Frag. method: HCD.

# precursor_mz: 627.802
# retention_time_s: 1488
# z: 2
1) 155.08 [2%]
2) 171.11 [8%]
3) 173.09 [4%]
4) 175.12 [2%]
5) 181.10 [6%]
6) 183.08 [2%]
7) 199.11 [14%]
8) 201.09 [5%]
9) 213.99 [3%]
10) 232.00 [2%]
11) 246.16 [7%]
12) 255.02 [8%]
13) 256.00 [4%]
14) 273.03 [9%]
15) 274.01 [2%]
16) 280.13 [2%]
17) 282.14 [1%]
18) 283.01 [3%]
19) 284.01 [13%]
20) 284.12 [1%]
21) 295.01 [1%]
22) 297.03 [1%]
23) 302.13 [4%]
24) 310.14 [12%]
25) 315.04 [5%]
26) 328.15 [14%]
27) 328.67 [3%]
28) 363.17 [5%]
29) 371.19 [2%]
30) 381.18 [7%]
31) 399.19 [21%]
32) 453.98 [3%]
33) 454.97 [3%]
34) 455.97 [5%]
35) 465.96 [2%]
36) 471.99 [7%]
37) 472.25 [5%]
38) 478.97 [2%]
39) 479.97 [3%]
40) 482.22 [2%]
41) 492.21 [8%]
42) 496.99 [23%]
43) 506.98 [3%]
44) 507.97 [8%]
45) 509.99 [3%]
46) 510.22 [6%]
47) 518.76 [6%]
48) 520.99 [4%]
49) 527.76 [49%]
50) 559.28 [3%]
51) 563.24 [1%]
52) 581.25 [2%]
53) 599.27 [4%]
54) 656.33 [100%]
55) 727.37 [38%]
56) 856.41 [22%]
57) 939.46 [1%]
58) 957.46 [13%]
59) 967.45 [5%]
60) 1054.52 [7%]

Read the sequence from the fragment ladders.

Since the precursor at m/z 627.802 has charge 2+, its neutral mass is 1253.589 Da.

y ladder (C-terminus first), start = water + proton (19.018):
y1 175.12: +156.10 = R
y2 246.16: +71.04 = A
y4 472.25: +226.09 = a gap (could be E + P, in either order)
y5 559.28: +87.03 = S
y6 656.33: +97.05 = P
y7 727.37: +71.04 = A
y8 856.41: +129.04 = E
y9 957.46: +101.05 = T
y10 1054.52: +97.06 = P
Gap from the last y ion to MH+: 200.08 = a gap (could be A + E, in either order)

b series, N-terminal end first, starting from the mass of a proton (1.007):
b2 201.09: +200.08 = a gap (could be A + E, in either order)
b4 399.19: +198.10 = a gap (could be P + T, in either order)
b6 599.27: +200.08 = a gap (could be A + E, in either order)

Combined: <200.08>PTEAPS<226.09>AR. These steps give only the mass of each gap.

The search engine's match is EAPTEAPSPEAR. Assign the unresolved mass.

EA weighs 200.080, for the gap of 200.08.
PE weighs 226.095, for the gap of 226.09.
Its calculated mass is 1253.589 Da, and the precursor gives 1253.589.

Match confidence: confident
Assigned peaks: 171.11 is internal PT-CO, 173.09 is a2, 175.12 is y1, 181.10 is internal PT-H2O, 183.08 is b2-H2O, 199.11 is internal PT, 201.09 is b2, 246.16 is y2, 280.13 is b3-H2O, 282.14 is internal PSP, 284.12 is internal TEA-H2O, 302.13 is internal TEA, 310.14 is internal PTE-H2O, 328.15 is internal PTE, 328.67 is y6++, 371.19 is a4, 381.18 is b4-H2O, 399.19 is b4, 472.25 is y4, 482.22 is internal PSPEA, 510.22 is b5-H2O, 518.76 is y10-H2O++, 527.76 is y10++, 559.28 is y5, 581.25 is b6-H2O, 599.27 is b6, 656.33 is y6, 727.37 is y7, 856.41 is y8, 939.46 is y9-H2O, 957.46 is y9, 1054.52 is y10